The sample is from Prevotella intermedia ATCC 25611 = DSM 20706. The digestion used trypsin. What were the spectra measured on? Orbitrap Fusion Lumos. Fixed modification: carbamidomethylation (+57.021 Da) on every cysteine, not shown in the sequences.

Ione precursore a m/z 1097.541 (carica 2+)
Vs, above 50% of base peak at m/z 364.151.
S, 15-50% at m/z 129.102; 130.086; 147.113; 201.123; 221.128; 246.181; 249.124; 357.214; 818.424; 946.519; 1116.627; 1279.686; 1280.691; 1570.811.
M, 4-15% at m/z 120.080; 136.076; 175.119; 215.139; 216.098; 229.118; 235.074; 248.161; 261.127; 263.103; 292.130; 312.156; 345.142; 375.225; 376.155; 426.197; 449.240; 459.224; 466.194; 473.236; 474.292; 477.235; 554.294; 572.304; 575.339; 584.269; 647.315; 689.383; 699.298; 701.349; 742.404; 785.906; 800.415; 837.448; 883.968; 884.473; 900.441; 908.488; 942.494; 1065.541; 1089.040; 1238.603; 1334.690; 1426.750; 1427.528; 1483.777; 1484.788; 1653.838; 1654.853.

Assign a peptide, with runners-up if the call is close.
TFDLM[Oxidation]SGFYGIKENTVEVK
Certainty: almost certain, 99%
Other candidates: none

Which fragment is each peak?
120.080 F immonium | 129.102 y1-H2O | 130.086 y1-NH3 | 136.076 Y immonium | 147.113 y1 | 201.123 int TV | 216.098 int NT | 221.128 a2 | 229.118 int DL | 235.074 int M[Oxidation]S | 246.181 y2 | 249.124 b2 | 261.127 int LM[Oxidation] | 263.103 int FD | 292.130 int SGF | 345.142 int ENT | 357.214 y3-H2O | 364.151 b3 | 375.225 y3 | 376.155 int DLM[Oxidation] | 449.240 a4 | 459.224 b4-H2O | 473.236 int KENT | 474.292 y4 | 477.235 b4 | 575.339 y5 | 689.383 y6 | 785.906 y14++ | 800.415 y7-H2O | 818.424 y7 | 946.519 y8 | 1065.541 parent-CH4SO++ | 1116.627 y10 | 1279.686 y11 | 1280.691 y11 iso1 | 1426.750 y12 | 1483.777 y13 | 1484.788 y13 iso1 | 1570.811 y14 | 1653.838 y15-CH4SO | 1654.853 y15-CH4SO iso1

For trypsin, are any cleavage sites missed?
1 (after K12).